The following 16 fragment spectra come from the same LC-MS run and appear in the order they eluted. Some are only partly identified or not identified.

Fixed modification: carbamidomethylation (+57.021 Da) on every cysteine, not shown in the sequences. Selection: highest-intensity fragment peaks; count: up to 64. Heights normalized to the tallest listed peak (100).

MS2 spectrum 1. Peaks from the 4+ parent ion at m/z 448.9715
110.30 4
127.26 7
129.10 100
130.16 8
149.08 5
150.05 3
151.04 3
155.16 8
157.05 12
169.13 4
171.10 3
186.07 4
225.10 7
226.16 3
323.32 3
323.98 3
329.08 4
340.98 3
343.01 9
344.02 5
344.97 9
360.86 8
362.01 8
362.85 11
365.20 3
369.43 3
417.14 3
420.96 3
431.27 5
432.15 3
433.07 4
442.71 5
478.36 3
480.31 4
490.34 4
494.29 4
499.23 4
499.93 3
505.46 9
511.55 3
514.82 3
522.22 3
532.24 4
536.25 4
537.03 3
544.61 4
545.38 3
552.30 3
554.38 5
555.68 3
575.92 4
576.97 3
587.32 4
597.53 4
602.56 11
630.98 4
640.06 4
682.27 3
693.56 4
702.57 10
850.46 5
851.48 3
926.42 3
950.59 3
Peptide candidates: not identified

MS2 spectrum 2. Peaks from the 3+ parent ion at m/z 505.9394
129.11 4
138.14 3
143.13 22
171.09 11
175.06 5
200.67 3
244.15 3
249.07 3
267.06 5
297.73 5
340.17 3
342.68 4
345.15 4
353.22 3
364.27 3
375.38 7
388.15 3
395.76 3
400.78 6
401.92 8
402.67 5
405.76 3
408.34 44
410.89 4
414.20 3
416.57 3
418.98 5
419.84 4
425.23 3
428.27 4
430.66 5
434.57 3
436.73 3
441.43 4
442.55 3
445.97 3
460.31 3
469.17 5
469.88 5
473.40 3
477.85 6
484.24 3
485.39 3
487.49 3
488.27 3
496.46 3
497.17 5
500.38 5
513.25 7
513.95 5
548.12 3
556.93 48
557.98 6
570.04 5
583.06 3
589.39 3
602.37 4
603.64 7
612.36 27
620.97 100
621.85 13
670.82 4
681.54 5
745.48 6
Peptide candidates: no peptide assigned

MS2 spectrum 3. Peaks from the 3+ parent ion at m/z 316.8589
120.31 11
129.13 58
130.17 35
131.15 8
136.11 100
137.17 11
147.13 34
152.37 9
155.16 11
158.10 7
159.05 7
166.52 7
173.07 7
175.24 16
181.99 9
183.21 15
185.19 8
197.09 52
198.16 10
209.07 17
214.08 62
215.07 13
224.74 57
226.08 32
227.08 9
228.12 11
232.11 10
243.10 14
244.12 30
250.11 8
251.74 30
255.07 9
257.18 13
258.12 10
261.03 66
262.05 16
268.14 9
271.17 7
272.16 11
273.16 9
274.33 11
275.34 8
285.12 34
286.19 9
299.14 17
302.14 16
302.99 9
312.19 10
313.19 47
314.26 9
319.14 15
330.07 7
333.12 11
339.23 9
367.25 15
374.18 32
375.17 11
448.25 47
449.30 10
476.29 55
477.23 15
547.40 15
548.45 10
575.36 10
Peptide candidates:
#1 GRVYVINK (confidence 90%)
Explained peaks:
Imm-Y 136.11
y1 147.13
b2-NH3 197.09
b2 214.08
y2-H2O 243.10
y2 261.03
a3 285.12
b3 313.19
y3 374.18
y3 iso1 375.17
b4 476.29
b4 iso1 477.23
b5 575.36

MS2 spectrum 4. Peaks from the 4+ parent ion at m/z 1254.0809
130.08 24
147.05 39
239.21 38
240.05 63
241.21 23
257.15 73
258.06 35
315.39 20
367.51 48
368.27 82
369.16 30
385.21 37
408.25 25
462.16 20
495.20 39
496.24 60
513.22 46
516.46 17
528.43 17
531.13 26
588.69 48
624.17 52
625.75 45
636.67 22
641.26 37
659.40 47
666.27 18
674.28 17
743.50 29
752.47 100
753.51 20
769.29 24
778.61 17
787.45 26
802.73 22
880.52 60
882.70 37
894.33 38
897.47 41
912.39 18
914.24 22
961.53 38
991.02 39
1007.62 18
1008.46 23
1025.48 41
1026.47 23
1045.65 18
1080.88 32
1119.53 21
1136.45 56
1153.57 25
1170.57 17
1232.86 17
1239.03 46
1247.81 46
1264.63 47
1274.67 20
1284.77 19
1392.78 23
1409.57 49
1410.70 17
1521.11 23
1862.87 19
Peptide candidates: none found

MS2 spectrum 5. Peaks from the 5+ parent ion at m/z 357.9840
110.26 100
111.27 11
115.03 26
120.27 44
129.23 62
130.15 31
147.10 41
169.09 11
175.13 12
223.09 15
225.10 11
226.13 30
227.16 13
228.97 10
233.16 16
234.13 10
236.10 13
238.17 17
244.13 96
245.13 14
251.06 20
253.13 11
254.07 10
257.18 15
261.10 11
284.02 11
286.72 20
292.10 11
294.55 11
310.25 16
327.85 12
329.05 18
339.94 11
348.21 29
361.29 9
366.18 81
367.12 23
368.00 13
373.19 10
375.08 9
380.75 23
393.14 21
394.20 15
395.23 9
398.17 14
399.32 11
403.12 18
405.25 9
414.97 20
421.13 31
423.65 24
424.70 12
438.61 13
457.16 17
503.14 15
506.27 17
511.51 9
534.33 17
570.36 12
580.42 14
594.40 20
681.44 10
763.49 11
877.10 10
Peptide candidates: unknown

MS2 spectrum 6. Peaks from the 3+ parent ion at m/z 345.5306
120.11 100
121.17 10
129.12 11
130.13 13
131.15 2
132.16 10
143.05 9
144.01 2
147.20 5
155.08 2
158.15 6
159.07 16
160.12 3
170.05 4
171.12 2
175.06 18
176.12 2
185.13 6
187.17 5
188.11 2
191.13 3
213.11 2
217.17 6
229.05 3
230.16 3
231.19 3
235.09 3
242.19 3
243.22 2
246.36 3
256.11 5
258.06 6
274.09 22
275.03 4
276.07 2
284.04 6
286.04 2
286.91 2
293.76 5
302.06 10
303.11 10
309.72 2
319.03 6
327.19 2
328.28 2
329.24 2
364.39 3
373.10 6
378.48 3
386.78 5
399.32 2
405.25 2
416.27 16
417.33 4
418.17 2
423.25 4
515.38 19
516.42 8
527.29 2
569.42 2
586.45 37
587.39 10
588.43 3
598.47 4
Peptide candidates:
#1 FDWAVLKR (confidence 95%)
Explained peaks:
Imm-F 120.11
b2++ 132.16
Imm-W 159.07
y1 175.06
a2 235.09
y3 416.27
y3 iso1 417.33
y4 515.38
y4 iso1 516.42
y5 586.45
y5 iso1 587.39

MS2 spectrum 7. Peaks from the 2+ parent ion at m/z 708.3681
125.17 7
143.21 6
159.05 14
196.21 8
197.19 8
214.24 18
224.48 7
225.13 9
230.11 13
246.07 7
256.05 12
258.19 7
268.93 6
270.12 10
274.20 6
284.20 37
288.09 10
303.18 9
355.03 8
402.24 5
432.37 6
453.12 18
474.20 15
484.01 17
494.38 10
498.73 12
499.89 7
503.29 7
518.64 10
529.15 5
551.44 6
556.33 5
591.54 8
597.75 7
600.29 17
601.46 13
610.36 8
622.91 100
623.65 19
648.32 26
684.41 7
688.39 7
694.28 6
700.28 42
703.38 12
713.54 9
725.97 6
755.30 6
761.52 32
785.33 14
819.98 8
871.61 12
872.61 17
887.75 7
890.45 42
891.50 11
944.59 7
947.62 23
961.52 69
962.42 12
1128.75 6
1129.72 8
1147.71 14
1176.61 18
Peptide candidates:
#1 TSVAWSALPEQAR (confidence 75%)
Explained peaks:
Imm-W 159.05
y2 246.07
b3-H2O 270.12
b3 288.09
y4 503.29
y5 600.29
precursor-NH3++ 700.28
b7 703.38
y6 713.54
y8 871.61
y10 1128.75

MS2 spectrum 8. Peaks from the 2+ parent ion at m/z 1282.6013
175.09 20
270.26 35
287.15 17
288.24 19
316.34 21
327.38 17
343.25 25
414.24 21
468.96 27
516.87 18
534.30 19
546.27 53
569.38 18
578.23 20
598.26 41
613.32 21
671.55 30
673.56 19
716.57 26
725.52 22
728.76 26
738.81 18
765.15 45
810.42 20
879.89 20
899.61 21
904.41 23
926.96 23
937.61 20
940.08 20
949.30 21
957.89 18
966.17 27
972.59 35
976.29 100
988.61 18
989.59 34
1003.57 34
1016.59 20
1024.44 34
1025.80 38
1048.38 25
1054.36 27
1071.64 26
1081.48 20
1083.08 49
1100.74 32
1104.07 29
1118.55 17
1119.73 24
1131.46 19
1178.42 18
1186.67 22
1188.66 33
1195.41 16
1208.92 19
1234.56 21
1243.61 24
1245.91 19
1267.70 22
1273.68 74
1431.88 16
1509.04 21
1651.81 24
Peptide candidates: unassigned

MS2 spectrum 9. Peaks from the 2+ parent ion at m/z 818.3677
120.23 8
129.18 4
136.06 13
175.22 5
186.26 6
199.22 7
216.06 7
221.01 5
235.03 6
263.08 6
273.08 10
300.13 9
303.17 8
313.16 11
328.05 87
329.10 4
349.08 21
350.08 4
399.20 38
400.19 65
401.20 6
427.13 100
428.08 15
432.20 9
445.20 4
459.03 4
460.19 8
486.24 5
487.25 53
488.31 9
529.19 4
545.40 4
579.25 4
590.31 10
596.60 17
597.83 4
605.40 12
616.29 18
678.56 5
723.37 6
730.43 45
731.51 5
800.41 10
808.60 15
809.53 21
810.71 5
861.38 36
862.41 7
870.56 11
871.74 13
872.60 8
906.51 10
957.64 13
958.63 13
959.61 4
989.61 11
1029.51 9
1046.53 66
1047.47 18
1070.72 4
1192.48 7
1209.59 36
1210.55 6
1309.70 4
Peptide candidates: no peptide assigned

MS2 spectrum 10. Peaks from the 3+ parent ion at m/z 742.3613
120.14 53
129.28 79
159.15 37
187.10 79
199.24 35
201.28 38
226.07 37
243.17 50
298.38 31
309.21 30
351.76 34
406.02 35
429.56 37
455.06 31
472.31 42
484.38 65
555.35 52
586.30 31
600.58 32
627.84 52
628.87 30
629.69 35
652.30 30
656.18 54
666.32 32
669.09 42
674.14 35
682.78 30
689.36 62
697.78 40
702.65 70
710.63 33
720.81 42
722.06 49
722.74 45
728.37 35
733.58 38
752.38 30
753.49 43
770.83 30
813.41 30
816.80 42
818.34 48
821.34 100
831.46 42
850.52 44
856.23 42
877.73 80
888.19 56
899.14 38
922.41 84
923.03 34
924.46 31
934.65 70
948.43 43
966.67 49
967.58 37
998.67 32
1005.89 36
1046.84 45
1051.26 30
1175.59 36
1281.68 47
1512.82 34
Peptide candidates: no reliable match

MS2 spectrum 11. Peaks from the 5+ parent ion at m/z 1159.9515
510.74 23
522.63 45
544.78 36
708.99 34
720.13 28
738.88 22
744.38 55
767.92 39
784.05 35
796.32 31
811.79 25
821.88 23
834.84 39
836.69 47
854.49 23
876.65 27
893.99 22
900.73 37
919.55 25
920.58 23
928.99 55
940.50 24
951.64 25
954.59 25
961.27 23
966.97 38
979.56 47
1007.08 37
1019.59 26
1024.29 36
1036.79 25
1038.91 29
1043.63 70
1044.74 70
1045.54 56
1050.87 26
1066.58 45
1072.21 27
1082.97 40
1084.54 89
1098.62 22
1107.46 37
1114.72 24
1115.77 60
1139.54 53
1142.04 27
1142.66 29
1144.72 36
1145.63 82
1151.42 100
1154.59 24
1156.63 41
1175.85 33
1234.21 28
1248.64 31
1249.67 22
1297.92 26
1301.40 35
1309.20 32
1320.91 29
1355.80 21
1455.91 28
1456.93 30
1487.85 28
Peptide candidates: unassigned

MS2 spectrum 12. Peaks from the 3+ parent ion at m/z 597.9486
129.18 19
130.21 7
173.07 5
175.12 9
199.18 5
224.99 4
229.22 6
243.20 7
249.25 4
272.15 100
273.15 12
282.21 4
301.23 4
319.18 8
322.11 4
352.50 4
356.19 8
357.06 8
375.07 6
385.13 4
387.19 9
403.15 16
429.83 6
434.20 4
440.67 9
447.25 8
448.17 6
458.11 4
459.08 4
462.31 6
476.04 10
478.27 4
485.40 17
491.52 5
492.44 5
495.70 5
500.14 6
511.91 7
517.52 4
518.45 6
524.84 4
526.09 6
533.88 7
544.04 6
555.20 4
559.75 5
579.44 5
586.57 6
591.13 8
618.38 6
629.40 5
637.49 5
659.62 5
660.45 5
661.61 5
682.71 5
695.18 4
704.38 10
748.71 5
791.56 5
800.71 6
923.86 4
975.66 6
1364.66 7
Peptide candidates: none found

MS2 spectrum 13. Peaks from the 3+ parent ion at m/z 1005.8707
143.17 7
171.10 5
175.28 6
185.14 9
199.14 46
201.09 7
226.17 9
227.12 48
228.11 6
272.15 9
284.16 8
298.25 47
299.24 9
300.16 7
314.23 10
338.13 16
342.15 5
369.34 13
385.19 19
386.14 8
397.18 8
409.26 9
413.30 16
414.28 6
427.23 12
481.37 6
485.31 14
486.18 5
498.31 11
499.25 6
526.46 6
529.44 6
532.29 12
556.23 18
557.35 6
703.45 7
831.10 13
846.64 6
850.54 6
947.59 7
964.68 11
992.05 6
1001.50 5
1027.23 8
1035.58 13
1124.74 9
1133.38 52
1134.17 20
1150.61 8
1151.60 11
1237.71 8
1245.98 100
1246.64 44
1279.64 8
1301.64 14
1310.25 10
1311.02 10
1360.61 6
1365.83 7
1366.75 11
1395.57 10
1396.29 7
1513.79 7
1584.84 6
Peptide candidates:
#1 ILAVEPQPDVFDRLTFNIGQNPFGTVK (confidence 90%)
Explained peaks:
a2 199.14
b2 227.12
b3 298.25
a4 369.34
b4 397.18
a5 498.31
b5 526.46
y22+++ 831.10
y15++ 846.64
y9 947.59
y18++ 1027.23
y20++ 1133.38
y22++ 1245.98
y23-NH3++ or y23-H2O++ 1301.64
y23++ 1310.25
y25++ 1395.57

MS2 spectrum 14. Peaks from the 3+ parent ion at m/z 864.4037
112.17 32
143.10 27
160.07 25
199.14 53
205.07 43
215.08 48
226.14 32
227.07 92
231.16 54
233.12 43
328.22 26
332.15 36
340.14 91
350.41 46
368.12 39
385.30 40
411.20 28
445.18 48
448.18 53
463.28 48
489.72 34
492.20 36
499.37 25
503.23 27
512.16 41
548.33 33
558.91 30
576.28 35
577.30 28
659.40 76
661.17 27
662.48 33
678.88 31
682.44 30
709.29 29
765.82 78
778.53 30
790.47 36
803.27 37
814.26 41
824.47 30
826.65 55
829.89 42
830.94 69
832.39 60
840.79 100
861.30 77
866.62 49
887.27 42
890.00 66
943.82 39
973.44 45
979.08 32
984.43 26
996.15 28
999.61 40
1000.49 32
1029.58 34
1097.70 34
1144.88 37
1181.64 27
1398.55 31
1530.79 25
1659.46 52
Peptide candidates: no peptide assigned

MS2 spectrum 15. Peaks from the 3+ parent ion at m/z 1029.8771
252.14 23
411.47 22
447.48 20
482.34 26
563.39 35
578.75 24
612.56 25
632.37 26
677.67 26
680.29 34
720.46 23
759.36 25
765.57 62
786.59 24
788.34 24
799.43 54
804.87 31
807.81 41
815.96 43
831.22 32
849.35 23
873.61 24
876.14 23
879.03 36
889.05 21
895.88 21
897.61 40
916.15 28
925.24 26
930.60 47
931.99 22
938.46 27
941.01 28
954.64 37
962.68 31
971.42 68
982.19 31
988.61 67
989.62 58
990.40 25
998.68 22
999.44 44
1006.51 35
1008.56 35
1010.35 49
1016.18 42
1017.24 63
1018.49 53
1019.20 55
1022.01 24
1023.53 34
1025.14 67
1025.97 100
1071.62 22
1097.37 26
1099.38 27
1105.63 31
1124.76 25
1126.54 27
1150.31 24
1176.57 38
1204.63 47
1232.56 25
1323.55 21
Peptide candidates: unassigned

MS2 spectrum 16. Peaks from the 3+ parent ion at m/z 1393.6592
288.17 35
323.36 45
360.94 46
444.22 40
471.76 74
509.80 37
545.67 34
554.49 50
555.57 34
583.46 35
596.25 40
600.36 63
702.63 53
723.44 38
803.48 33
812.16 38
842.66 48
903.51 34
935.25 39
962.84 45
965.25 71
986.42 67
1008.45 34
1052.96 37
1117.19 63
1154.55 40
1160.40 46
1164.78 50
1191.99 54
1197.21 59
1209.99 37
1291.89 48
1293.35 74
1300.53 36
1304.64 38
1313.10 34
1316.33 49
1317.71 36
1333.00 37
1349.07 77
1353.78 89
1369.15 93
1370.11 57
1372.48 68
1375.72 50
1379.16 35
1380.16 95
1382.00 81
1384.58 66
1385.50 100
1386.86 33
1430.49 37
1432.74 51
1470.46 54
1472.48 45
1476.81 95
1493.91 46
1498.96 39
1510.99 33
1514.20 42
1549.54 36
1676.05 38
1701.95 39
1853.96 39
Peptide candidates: unknown

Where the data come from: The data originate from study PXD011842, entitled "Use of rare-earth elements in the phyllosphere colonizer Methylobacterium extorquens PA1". The sample comes from Methylorubrum extorquens PA1. The digest was prepared with trypsin. The mass spectrometer used was Orbitrap Fusion, with HCD as the fragmentation method. Fragments were measured at unit resolution, so match them within 0.5 m/z.